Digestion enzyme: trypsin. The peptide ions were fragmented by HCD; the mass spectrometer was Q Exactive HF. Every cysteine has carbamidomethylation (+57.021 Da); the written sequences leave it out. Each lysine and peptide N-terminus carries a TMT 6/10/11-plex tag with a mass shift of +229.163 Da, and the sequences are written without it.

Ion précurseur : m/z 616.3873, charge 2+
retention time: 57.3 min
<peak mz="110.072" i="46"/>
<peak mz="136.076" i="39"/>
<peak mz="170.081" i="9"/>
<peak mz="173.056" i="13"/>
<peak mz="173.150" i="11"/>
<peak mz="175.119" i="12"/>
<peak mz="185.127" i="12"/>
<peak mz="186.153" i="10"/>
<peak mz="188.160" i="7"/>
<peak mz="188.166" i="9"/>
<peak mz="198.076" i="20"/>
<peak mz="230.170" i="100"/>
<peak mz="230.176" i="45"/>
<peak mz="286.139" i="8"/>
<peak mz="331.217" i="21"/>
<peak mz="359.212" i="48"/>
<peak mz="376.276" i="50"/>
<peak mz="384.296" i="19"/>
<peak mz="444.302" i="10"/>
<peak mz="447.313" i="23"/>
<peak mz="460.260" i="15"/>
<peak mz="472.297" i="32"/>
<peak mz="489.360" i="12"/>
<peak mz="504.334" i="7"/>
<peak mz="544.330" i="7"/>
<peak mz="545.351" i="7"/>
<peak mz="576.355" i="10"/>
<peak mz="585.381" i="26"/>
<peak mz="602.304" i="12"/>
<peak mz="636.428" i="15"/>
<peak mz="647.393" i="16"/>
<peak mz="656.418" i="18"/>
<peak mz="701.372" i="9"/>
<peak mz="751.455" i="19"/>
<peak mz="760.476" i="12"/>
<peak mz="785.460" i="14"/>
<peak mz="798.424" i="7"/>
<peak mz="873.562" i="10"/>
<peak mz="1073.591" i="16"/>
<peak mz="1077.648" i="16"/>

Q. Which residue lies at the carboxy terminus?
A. Lysine (K)

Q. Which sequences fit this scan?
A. ELIAEAK 85%; or ELLAEAK 10%
The sequence fits with Ile and with Leu.

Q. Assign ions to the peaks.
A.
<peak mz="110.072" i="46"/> n/a
<peak mz="136.076" i="39"/> n/a
<peak mz="170.081" i="9"/> n/a
<peak mz="173.056" i="13"/> n/a
<peak mz="173.150" i="11"/> n/a
<peak mz="175.119" i="12"/> n/a
<peak mz="185.127" i="12"/> n/a
<peak mz="186.153" i="10"/> n/a
<peak mz="188.160" i="7"/> n/a
<peak mz="188.166" i="9"/> n/a
<peak mz="198.076" i="20"/> n/a
<peak mz="230.170" i="100"/> intact tag
<peak mz="230.176" i="45"/> n/a
<peak mz="286.139" i="8"/> n/a
<peak mz="331.217" i="21"/> a1
<peak mz="359.212" i="48"/> b1
<peak mz="376.276" i="50"/> y1
<peak mz="384.296" i="19"/> n/a
<peak mz="444.302" i="10"/> a2
<peak mz="447.313" i="23"/> y2
<peak mz="460.260" i="15"/> n/a
<peak mz="472.297" i="32"/> b2
<peak mz="489.360" i="12"/> n/a
<peak mz="504.334" i="7"/> n/a
<peak mz="544.330" i="7"/> n/a
<peak mz="545.351" i="7"/> n/a
<peak mz="576.355" i="10"/> y3
<peak mz="585.381" i="26"/> b3
<peak mz="602.304" i="12"/> n/a
<peak mz="636.428" i="15"/> n/a
<peak mz="647.393" i="16"/> y4
<peak mz="656.418" i="18"/> b4
<peak mz="701.372" i="9"/> n/a
<peak mz="751.455" i="19"/> n/a
<peak mz="760.476" i="12"/> y5
<peak mz="785.460" i="14"/> b5
<peak mz="798.424" i="7"/> n/a
<peak mz="873.562" i="10"/> y6
<peak mz="1073.591" i="16"/> n/a
<peak mz="1077.648" i="16"/> n/a

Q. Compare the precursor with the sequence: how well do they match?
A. Expected m/z 616.3867; deviation +0.9 ppm.

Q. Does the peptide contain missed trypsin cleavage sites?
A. There are none.

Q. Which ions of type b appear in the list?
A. b1, b2, b3, b4 and b5.